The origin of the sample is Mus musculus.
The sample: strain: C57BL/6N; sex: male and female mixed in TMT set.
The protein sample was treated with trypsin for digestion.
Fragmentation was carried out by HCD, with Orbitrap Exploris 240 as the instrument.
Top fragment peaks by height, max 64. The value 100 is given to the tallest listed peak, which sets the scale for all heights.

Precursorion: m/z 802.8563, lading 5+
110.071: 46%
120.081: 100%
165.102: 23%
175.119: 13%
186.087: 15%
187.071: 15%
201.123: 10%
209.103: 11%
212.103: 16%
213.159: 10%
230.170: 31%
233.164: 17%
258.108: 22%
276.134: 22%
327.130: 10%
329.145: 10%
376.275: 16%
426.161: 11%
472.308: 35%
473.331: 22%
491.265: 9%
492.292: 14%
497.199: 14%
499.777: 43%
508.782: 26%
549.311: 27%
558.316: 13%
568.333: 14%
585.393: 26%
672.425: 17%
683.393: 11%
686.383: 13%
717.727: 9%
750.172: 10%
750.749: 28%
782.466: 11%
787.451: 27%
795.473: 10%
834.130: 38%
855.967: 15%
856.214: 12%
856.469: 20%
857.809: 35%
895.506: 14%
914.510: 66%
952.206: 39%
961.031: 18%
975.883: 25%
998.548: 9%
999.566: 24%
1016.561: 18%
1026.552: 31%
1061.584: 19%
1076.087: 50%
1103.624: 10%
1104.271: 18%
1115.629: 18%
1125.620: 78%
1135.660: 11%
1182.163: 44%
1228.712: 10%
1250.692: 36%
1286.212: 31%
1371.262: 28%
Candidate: [TMT6plex]-LPENVVAVPNLSEAVQDADLLVFVIPHQFIHK[TMT6plex]
ID confidence: 0.60
Close rivals: none close
Precursor neutral mass: 4009.245 Da
Peak identities:
110.071: 46% [immonium H]
120.081: 100% [immonium F]
165.102: 23% [none]
175.119: 13% [none]
186.087: 15% [none]
187.071: 15% [none]
201.123: 10% [none]
209.103: 11% [none]
212.103: 16% [none]
213.159: 10% [none]
230.170: 31% [intact tag]
233.164: 17% [none]
258.108: 22% [none]
276.134: 22% [none]
327.130: 10% [none]
329.145: 10% [none]
376.275: 16% [y1]
426.161: 11% [none]
472.308: 35% [none]
473.331: 22% [none]
491.265: 9% [none]
492.292: 14% [none]
497.199: 14% [none]
499.777: 43% [none]
508.782: 26% [none]
549.311: 27% [none]
558.316: 13% [none]
568.333: 14% [y7++]
585.393: 26% [none]
672.425: 17% [none]
683.393: 11% [b4]
686.383: 13% [none]
717.727: 9% [none]
750.172: 10% [none]
750.749: 28% [none]
782.466: 11% [b5]
787.451: 27% [none]
795.473: 10% [none]
834.130: 38% [none]
855.967: 15% [none]
856.214: 12% [none]
856.469: 20% [none]
857.809: 35% [none]
895.506: 14% [none]
914.510: 66% [none]
952.206: 39% [none]
961.031: 18% [none]
975.883: 25% [none]
998.548: 9% [none]
999.566: 24% [none]
1016.561: 18% [none]
1026.552: 31% [none]
1061.584: 19% [none]
1076.087: 50% [none]
1103.624: 10% [none]
1104.271: 18% [none]
1115.629: 18% [none]
1125.620: 78% [none]
1135.660: 11% [y7]
1182.163: 44% [none]
1228.712: 10% [none]
1250.692: 36% [none]
1286.212: 31% [none]
1371.262: 28% [none]